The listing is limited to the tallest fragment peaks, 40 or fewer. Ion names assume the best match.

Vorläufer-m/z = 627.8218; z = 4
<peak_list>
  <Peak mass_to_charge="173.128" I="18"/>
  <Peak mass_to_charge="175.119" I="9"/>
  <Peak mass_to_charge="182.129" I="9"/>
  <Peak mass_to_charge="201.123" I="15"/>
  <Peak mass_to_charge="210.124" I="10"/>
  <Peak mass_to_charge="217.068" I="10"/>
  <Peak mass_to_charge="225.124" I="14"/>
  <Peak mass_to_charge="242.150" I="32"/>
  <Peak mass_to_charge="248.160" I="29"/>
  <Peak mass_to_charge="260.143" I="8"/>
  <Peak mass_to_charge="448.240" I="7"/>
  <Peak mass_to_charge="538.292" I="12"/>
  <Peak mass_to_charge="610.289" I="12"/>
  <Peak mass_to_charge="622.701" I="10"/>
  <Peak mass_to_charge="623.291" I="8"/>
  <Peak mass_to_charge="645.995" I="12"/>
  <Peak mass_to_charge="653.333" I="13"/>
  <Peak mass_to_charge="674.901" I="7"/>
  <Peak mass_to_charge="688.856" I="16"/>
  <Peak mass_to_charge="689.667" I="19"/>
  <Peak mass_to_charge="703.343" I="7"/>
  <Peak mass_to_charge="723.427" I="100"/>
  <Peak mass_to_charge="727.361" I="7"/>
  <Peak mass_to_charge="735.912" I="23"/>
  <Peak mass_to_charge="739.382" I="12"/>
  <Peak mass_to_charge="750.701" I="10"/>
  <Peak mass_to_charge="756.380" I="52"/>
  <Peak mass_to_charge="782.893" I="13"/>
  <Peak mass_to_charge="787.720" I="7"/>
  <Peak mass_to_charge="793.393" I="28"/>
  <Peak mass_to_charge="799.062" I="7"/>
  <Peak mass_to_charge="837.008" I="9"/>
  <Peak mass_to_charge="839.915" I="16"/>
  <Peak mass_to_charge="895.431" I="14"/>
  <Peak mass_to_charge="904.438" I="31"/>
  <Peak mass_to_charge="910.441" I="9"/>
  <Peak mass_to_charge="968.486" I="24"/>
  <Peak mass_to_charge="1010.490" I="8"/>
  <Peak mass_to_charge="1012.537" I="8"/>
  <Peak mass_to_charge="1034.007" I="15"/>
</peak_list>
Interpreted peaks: 756.380: y(20)(3+), 242.150: b(2), 904.438: y(16)(2+), 248.160: y(2), 968.486: y(17)(2+), 689.667: y(18)(3+), 173.128: internal-SL-CO, 839.915: y(15)(2+), 688.856: y(12)(2+), 201.123: internal-SL, 1034.007: y(18)(2+), 225.124: b(2)-NH3, 895.431: y(16)-H2O(2+), 782.893: y(14)(2+), 653.333: y(11)(2+), 538.292: y(9)(2+), 645.995: y(17)(3+), 739.382: y(13)(2+), 260.143: internal-MK, 799.062: y(21)(3+), 448.240: y(4), 727.361: y(19)(3+)
What it could be:
  LQSLMKENSTATEIRQTEAETK | almost certain
Bonds covered: 14 of 21 | Protein: MAP3K12-binding inhibitory protein 1 (Mbip, Q99LQ1) | Location: 89-110 | Measured neutral mass: 2507.258 Da | Stretches of unproven order: T12-E13, I14-E18, A19-E20, T21-K22

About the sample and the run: This sample is of Mus musculus origin. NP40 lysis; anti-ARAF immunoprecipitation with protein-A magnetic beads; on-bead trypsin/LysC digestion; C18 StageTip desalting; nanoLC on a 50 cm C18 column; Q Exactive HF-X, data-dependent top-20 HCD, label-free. Recorded for this sample: strain: NRAS-mutated mouse melanoma cells; material: cultured melanoma cells; medium: HAM F-12 with 10% fetal bovine serum; extract: anti-ARAF immunoprecipitation, on-bead tryptic digest. Protease used: trypsin. Instrument: Q Exactive HF-X, HCD.